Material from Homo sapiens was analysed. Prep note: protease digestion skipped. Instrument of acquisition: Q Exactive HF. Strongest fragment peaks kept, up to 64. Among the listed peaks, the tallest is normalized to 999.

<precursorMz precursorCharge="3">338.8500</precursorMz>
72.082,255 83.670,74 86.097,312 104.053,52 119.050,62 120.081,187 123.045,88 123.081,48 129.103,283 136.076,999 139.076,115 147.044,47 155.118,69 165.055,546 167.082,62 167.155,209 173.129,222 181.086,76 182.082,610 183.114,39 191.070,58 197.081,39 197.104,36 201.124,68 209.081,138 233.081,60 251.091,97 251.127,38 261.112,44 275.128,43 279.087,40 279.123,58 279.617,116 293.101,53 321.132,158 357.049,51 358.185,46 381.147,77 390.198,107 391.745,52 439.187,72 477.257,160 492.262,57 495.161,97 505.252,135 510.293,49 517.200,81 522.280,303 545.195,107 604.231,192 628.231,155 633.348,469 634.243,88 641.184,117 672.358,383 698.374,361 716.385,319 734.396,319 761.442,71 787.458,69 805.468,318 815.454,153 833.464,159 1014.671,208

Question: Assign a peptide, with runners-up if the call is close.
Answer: GRGSFKTVY - 99%

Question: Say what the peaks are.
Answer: 72.082 immonium V, 120.081 immonium F, 136.076 immonium Y, 182.082 y1+, 197.104 b2-NH3+, 358.185 b4+, 477.257 a5+, 505.252 b5+, 510.293 y4+, 633.348 b6+, 716.385 b7-H2O+, 734.396 b7+, 805.468 a8+, 815.454 b8-H2O+, 833.464 b8+

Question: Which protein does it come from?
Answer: Serine/threonine-protein kinase WNK4 (WNK4, Q96J92), residues 181 to 189 (other genes whose proteins hold it: 2).

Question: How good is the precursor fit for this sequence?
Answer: The calculated value is m/z 338.8504, and the resulting error is -1.2 ppm.